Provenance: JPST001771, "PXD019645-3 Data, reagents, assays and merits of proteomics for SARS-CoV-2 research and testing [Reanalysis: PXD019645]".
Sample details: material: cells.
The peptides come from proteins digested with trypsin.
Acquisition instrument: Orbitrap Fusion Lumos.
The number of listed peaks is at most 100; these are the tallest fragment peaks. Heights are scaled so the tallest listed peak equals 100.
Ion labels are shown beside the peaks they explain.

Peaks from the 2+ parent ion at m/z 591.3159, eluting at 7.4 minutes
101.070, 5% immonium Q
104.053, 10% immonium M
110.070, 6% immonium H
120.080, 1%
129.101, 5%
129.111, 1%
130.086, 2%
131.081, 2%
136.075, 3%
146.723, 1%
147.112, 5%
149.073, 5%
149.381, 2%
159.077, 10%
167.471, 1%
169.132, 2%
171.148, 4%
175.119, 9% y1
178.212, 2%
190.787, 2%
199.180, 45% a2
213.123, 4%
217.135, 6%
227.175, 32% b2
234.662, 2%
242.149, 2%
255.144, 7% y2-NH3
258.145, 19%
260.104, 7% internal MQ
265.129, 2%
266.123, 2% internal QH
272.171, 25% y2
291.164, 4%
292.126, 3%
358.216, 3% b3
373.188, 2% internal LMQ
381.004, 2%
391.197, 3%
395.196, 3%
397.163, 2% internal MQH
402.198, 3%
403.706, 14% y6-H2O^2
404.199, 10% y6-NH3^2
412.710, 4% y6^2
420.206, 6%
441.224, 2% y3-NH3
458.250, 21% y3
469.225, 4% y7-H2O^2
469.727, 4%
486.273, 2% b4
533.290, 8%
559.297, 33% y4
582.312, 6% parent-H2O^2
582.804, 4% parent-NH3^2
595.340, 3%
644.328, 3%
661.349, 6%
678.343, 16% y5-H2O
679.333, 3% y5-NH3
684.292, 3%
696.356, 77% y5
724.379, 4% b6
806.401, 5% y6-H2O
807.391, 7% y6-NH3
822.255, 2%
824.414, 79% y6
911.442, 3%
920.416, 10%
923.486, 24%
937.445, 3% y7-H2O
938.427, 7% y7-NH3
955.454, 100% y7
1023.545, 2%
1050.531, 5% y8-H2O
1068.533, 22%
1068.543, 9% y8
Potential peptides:
  LLMQHTWPR [99%]
Elemental formula: C54H84N16O12S
Theoretical neutral mass: 1180.6175 Da
Precursor mass error: -0.2 ppm
Share of listed intensity explained: 74%
Bonds covered: 8 of 8
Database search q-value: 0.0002